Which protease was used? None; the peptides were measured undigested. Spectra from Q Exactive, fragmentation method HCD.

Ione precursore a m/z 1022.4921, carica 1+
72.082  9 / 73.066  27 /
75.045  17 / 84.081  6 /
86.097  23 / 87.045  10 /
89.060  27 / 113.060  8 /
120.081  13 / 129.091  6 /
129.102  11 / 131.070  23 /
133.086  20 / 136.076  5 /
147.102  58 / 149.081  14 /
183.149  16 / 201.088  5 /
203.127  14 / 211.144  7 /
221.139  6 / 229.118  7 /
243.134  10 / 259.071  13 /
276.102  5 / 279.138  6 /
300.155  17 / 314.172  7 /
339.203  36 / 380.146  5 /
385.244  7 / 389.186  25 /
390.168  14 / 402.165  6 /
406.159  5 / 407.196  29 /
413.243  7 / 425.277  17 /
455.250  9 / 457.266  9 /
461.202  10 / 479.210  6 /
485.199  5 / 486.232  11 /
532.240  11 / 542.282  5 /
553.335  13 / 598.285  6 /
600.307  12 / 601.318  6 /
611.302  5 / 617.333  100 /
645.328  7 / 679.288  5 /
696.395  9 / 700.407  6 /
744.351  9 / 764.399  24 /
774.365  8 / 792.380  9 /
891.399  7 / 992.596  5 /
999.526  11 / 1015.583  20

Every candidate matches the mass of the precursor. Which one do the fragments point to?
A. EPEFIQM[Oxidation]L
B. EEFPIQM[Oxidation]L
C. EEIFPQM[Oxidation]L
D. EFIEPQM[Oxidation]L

B
The b and y ions that match come to 4 for A, 7 for B, 5 for C and 4 for D.

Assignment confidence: 99%
Labelled peaks: Imm-L/I at 86.097, Imm-F at 120.081, y2 at 279.138, internal-PIQ at 339.203, y3-H2O at 389.186, b3 at 406.159, y3 at 407.196, b4-H2O at 485.199, y5-CH4SO at 553.335, b5-H2O at 598.285, y5-NH3 at 600.307, y5 at 617.333, y6-CH4SO at 700.407, b6 at 744.351, y6 at 764.399, b7 at 891.399